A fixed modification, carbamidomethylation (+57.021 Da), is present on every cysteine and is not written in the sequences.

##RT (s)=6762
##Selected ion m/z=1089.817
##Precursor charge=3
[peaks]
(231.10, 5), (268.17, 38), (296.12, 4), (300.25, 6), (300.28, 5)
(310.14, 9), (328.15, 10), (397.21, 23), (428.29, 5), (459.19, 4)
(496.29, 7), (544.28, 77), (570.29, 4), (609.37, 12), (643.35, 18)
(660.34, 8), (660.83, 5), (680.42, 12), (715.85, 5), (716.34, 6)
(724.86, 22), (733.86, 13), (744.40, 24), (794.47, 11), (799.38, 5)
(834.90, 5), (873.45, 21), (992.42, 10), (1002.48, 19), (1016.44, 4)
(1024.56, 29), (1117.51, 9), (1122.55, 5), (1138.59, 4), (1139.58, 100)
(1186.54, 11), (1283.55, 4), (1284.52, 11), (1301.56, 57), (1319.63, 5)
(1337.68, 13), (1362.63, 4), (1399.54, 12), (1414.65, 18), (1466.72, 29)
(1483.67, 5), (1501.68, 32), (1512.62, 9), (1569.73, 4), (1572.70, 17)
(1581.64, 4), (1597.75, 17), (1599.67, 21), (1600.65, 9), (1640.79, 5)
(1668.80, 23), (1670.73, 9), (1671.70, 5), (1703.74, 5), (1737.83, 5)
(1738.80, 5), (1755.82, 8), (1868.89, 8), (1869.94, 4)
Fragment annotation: y2 at 268.17 | y3 at 397.21 | y4 at 544.28 | y5 at 643.35 | y6 at 744.40 | y7 at 873.45 | y8 at 1002.48 | y9 at 1117.51 | y10 at 1284.52 | y11 at 1399.54 | y12 at 1512.62 | y13 at 1599.67 | b4 at 496.29 | b5 at 609.37 | b6 at 680.42 | b7 at 794.47 | b9 at 1024.56 | b10 at 1139.58 | b10^2 at 570.29 | b12 at 1337.68 | b13 at 1466.72 | b13^2 at 733.86 | b14 at 1597.75 | b14^2 at 799.38 | b15 at 1668.80 | b15^2 at 834.90 | b16 at 1755.82 | b17 at 1868.89 | y10-H3PO4 at 1186.54 | y11-H3PO4 at 1301.56 | y12-H3PO4 at 1414.65 | y13-H3PO4 at 1501.68 | y13-H2O at 1581.64 | y14-H3PO4 at 1572.70 | y15-H3PO4 at 1703.74 | b10-NH3 at 1122.55 | b12-H2O^2 at 660.34 | b12-NH3^2 at 660.83 | b13-H2O^2 at 724.86 | b16-H2O at 1737.83 | b16-NH3 at 1738.80 | int(TE) at 231.10 | int(PTE-H2O) at 310.14 | int(PTE) at 328.15 | int(PTEM) at 459.19
Candidate: R[Label:13C(6)]YGLLANTEDPTEMASLDS[Phospho]DEETVFESR[Label:13C(6)] [confident, 99%]
Modifications: a heavy SILAC label on R1, phosphorylation on S19 and a heavy SILAC label on R28
Bonds covered: 21 of 27
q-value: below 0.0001
Protein's organism: Homo sapiens
Precursor neutral mass: 3266.429 Da
Stretches of unproven order: R1-L4, T8-E9, P11-T12, S27-R28

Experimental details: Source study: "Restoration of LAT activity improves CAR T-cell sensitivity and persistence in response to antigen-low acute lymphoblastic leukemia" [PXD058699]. The material is from Homo sapiens. The sample: strain: Jurkat (CD22BBz CAR clone) co-incubated with NALM6; material: cells; time: 15 min co-incubation; extract: phosphopeptides (TiO2 and Fe-NTA enrichment); fraction: high pH fraction 5. Peptides were produced with trypsin as the protease. Mass spectrometer Q Exactive HF-X, fragmentation HCD.